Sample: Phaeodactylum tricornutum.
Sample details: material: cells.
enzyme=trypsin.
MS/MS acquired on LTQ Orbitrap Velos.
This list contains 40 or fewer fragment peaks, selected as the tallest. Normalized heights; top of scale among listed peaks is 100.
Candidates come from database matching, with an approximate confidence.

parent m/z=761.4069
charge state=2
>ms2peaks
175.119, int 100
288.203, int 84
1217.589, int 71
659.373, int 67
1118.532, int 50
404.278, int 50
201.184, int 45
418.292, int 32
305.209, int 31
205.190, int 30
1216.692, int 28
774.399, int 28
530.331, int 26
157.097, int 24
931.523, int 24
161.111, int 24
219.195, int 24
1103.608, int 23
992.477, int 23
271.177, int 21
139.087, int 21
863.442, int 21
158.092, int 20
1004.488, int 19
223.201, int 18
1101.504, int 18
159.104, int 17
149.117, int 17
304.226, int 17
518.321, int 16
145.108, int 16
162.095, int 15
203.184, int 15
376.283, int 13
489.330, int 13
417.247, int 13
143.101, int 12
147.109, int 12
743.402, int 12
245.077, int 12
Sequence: (+304.21)-VNTEDELELR
Confidence: 99%
Calculated mass: 1520.7989 Da; From protein: Uncharacterized protein (PHATRDRAFT_38299, B7G5H8); Measured neutral mass: 1520.799 Da; Order taken from the database: T3-E4
Peak labels: 175.119 is y_1, 288.203 is y_2, 417.247 is y_3, 530.331 is y_4, 659.373 is y_5, 774.399 is y_6, 1004.488 is y_8, 1118.532 is y_9, 404.278 is b_1, 518.321 is b_2, 863.442 is b_5, 992.477 is b_6, 158.092 is y_1-NH3, 271.177 is y_2-NH3, 1101.504 is y_9-NH3, 1217.589 is b_8-NH3, 376.283 is a_1, 245.077 is internal-ED